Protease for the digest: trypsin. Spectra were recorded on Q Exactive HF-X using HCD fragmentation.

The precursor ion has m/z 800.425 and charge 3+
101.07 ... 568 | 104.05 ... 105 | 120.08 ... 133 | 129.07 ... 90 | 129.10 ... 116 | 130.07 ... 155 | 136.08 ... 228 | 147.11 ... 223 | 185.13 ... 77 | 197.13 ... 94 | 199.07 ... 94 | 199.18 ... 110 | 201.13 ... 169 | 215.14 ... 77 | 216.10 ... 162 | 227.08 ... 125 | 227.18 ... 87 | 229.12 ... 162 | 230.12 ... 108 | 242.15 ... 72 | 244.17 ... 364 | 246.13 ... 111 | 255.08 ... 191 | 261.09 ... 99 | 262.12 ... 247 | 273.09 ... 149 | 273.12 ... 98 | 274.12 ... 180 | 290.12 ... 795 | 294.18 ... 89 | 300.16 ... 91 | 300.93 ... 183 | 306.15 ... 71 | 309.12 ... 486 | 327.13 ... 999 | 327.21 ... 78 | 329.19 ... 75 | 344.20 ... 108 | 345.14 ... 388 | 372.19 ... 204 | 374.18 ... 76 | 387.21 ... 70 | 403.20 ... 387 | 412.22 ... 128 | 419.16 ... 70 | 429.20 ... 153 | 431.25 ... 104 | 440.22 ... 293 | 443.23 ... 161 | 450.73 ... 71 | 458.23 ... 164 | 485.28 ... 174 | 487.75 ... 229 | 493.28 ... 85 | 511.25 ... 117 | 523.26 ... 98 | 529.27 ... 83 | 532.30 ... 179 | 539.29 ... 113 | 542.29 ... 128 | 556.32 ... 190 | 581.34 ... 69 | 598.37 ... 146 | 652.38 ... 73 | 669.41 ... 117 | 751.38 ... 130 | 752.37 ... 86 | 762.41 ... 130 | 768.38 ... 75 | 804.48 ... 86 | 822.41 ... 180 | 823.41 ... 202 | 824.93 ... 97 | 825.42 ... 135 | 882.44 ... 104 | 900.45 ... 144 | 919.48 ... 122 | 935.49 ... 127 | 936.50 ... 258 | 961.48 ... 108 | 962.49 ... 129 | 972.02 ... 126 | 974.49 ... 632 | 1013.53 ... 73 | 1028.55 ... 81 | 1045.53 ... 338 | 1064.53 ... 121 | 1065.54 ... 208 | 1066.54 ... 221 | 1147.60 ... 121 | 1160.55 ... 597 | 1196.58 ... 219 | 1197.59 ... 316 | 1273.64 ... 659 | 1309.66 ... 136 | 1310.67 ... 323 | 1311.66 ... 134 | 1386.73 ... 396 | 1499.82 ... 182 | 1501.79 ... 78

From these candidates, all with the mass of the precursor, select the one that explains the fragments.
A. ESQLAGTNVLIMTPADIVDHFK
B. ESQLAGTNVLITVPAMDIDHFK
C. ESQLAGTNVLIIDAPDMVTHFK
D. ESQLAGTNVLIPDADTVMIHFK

Chosen: C (ESQLAGTNVLIIDAPDMVTHFK).

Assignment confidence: secure
Assigned peaks: Q immonium at 101.07, M immonium at 104.05, F immonium at 120.08, y1-H2O at 129.10, y1 at 147.11, b2-H2O at 199.07, int AGT at 230.12, int LAG at 242.15, int GTN at 273.12, y2 at 294.18, int IDA at 300.16, b3-H2O at 327.13, int NVL at 327.21, int SQL at 329.19, b3 at 345.14, int GTNV at 372.19, y3 at 431.25, b4-H2O at 440.22, b4 at 458.23, y8 2+ at 487.75, y9 2+ at 523.26, b5 at 529.27, y4 at 532.30, y6 at 762.41, b9-H2O at 882.44, b9 at 900.45, y8 at 974.49, b10 at 1013.53, y9 at 1045.53, y10 at 1160.55, y11 at 1273.64, y12 at 1386.73, y13 at 1499.82
Apparently also in the isolation window: SWLM(ox)ELAEEQFAK, charge 2, m/z 799.39; its peaks: b2 at 274.12, b3 at 387.21, y4 at 493.28, y7 at 822.41, y8 at 935.49